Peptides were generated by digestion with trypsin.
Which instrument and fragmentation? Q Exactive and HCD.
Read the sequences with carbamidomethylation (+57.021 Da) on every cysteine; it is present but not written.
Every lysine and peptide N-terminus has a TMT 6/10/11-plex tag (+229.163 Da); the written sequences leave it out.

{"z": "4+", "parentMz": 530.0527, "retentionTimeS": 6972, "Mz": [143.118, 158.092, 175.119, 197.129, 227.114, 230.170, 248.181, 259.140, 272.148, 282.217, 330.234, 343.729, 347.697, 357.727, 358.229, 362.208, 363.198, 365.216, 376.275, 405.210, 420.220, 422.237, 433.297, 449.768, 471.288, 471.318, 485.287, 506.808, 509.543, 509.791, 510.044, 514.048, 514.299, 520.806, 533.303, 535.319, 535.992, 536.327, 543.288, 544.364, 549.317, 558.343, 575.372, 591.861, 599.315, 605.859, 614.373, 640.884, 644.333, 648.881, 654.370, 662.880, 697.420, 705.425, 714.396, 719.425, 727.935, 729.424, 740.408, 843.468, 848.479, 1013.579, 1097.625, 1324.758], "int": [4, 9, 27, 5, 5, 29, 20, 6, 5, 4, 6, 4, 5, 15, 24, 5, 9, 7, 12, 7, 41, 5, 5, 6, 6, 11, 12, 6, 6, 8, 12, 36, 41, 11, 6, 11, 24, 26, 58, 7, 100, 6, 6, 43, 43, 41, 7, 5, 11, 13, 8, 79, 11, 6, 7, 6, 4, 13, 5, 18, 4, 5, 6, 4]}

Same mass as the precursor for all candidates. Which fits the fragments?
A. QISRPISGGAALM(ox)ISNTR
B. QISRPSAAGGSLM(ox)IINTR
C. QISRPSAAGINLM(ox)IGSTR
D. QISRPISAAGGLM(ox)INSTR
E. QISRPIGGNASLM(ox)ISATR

Result: C, QISRPSAAGINLM(ox)IGSTR. Matched ions (b and y): 5 for A, 10 for B, 16 for C, 7 for D and 5 for E.

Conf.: probable, 90%
Peaks accounted for: 175.12 -> y1; 363.20 -> y3; 420.22 -> y4; 533.30 -> y5; 358.23 -> b1; 558.34 -> b3; 357.73 -> b4++; 449.77 -> b6++; 485.29 -> b7++; 520.81 -> b8++; 1097.63 -> b9; 549.32 -> b9++; 605.86 -> b10++; 1324.76 -> b11; 662.88 -> b11++; 719.43 -> b12++; 158.09 -> y1-NH3; 259.14 -> y2-NH3; 729.42 -> y7-CH4SO; 843.47 -> y8-CH4SO; 1013.58 -> y10-CH4SO; 697.42 -> b4-NH3; 654.37 -> b11-NH3++; 330.23 -> a1; 514.05 -> precursor-CH4SO++++; 230.17 -> tag ion; 514.30 -> precursor-CH4SO++++ M+1